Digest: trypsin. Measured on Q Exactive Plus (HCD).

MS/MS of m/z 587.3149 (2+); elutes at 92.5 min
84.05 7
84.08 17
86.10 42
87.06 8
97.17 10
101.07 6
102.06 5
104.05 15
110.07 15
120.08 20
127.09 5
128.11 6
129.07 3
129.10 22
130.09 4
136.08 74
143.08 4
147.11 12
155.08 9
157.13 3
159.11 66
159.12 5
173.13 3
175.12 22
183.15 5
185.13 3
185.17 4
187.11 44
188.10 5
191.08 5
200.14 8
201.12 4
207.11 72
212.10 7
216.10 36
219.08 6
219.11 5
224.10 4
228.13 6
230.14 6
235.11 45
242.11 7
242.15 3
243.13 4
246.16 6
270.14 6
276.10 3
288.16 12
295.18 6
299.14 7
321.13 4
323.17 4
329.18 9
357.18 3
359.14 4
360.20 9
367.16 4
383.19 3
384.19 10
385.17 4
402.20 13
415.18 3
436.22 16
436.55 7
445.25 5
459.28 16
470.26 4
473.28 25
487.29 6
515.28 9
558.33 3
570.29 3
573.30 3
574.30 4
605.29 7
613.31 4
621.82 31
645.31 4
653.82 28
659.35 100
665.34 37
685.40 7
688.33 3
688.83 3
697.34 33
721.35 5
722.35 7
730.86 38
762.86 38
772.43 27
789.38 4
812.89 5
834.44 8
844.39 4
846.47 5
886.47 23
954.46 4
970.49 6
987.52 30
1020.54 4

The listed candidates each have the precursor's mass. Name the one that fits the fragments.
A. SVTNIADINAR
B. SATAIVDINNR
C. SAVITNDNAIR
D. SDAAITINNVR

It is A, SVTNIADINAR. Matched b and y ions by option: 12 for A, 1 for B, 3 for C and 1 for D.

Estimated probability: 0.99
Explained peaks: imm L/I = 86.10, imm N = 87.06, a2 = 159.11, y1 = 175.12, b2 = 187.11, y2 = 246.16, b3-H2O = 270.14, b3 = 288.16, TNI internal = 329.18, y3 = 360.20, b4-H2O = 384.19, b4-NH3 = 385.17, b4 = 402.20, y4 = 473.28, a5 = 487.29, b5 = 515.28, y6 = 659.35, y7 = 772.43, y8 = 886.47, y9-NH3 = 970.49, y9 = 987.52